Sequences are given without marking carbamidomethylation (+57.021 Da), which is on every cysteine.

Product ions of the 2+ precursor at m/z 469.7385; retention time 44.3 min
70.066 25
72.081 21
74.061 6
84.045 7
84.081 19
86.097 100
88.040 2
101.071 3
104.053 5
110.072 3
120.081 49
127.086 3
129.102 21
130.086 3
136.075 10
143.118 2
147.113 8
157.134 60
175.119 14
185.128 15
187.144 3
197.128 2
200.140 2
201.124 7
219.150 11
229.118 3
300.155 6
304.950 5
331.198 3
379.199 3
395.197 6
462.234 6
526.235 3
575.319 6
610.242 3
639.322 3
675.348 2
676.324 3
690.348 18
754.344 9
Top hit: ALDLMTM(+15.99)K, moderate or ALDLM(+15.99)TMK, very low
Organism: Dreissena polymorpha
Ions assigned (first sequence):
70.066 25 unknown
72.081 21 unknown
74.061 6 imm T
84.045 7 unknown
84.081 19 imm K-NH3
86.097 100 imm L/I
88.040 2 imm D
101.071 3 unknown
104.053 5 imm M
110.072 3 unknown
120.081 49 unknown
127.086 3 unknown
129.102 21 y1-H2O
130.086 3 y1-NH3
136.075 10 unknown
143.118 2 unknown
147.113 8 y1
157.134 60 a2
175.119 14 unknown
185.128 15 b2
187.144 3 unknown
197.128 2 unknown
200.140 2 unknown
201.124 7 LD-CO internal
219.150 11 unknown
229.118 3 LD internal
300.155 6 b3
304.950 5 unknown
331.198 3 y3-CH4SO
379.199 3 unknown
395.197 6 y3
462.234 6 unknown
526.235 3 y4
575.319 6 y5-CH4SO
610.242 3 unknown
639.322 3 y5
675.348 2 unknown
676.324 3 unknown
690.348 18 y6-CH4SO
754.344 9 y6

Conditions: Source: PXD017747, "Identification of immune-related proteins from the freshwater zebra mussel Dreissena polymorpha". Derived from Dreissena polymorpha. Digestion enzyme: trypsin. For these measurements the instrument was Q Exactive HF.